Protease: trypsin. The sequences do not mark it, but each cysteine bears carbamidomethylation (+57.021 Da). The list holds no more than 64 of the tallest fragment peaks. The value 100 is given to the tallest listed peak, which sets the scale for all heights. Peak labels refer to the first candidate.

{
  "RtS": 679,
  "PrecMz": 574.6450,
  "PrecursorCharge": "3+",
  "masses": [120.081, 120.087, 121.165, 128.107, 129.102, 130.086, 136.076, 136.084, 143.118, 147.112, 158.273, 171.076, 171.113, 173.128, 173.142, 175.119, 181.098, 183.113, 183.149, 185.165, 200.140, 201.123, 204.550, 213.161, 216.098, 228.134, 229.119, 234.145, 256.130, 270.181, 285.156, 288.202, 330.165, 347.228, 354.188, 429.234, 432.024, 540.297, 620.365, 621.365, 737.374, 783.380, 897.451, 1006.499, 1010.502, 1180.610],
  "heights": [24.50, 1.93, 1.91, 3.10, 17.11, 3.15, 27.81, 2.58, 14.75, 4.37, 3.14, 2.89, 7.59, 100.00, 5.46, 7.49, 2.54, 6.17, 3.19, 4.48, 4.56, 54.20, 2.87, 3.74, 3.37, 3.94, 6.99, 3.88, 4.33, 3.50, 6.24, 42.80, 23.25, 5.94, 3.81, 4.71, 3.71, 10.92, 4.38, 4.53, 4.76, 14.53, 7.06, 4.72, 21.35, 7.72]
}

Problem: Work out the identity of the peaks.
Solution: 143.118 [int. LG-CO], 171.113 [int. LG], 173.128 [a2+], 175.119 [y1+], 183.113 [b2-H2O+], 185.165 [int. VL-CO], 200.140 [int. IN-CO], 201.123 [b2+], 213.161 [int. VL], 228.134 [int. IN], 229.119 [int. EV], 270.181 [int. VLG], 285.156 [int. GIN], 288.202 [y2+], 330.165 [b3+], 429.234 [b4+], 783.380 [y6+], 1010.502 [y8+], 1180.610 [y10+]

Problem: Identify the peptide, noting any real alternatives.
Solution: SLEVLGINLNEHDIR 99%

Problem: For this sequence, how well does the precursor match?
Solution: Expected m/z 574.6442; deviation +1.4 ppm.